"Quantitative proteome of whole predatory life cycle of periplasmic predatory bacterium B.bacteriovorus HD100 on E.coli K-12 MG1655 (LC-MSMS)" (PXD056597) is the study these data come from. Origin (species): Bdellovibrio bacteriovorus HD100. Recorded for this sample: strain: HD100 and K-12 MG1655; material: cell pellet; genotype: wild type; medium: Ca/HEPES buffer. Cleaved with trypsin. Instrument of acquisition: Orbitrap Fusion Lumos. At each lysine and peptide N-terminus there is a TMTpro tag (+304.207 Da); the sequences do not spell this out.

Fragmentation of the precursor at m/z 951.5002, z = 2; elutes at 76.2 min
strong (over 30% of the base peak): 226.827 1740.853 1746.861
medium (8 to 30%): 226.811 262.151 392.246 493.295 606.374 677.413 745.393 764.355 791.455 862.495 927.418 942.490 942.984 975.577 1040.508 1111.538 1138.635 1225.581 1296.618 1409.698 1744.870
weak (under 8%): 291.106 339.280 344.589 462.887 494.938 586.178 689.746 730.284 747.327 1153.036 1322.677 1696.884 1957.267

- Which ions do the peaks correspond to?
  y2 = 262.15 | b1 = 392.25 | b2 = 493.30 | b3 = 606.37 | b4 = 677.41 | y6-NH3 = 747.33 | y6 = 764.36 | b5 = 791.46 | b6 = 862.50 | y7 = 927.42 | prec-H2O²⁺ = 942.49 | prec-NH3²⁺ = 942.98 | b7 = 975.58 | y8 = 1040.51 | y9 = 1111.54 | b8 = 1138.64 | y10 = 1225.58 | y11 = 1296.62 | y12 = 1409.70

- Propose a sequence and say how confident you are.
  STIANAIYPFEESR
Conf.: 0.99
Other contenders: none found